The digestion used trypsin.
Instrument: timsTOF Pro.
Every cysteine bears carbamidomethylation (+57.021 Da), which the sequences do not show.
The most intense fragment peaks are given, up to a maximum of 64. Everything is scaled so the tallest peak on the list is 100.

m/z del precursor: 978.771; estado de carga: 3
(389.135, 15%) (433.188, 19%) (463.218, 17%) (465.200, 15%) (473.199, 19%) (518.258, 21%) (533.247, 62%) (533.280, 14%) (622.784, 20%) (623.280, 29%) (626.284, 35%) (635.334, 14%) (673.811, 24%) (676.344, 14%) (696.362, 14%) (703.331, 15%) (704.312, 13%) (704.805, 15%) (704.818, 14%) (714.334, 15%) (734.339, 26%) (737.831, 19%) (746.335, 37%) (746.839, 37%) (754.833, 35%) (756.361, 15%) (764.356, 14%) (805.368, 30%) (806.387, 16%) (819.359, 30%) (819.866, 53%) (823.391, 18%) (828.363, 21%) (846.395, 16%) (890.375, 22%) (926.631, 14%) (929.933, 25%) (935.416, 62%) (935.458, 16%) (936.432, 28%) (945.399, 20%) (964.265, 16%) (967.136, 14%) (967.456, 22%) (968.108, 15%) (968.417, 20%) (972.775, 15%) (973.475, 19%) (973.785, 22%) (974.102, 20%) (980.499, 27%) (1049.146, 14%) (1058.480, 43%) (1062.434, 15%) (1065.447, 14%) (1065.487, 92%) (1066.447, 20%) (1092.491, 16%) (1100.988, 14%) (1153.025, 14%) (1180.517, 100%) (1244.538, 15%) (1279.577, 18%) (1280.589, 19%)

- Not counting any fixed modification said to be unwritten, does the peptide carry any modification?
  None to report.

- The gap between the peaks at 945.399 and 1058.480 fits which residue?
  The residue matching the gap of 113.081 is leucine or isoleucine (L/I), residue mass 113.084.

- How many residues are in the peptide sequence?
  24 residues long.

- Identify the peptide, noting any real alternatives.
  EHEATFTEIWYTFVDPYATDVDER
Confidence: 0.99

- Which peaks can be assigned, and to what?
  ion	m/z
TFVD internal	463.218
b8++	473.199
y4	518.258
y9++	533.247
b10++	622.784
b10++ 13C	623.280
b11++	704.312
y12-H2O++	704.818
y6	734.339
b12++	754.833
y13++	764.356
y7	805.368
b13-H2O++	819.359
b13-H2O++ 13C	819.866
b13++	828.363
y15-H2O++	929.933
b15++	935.416
b8	945.399
y8	968.417
precursor-H2O+++	972.775
b9	1058.480
y9	1065.487
b18++	1100.988
y10	1180.517
b10	1244.538
y11	1279.577
y11 13C	1280.589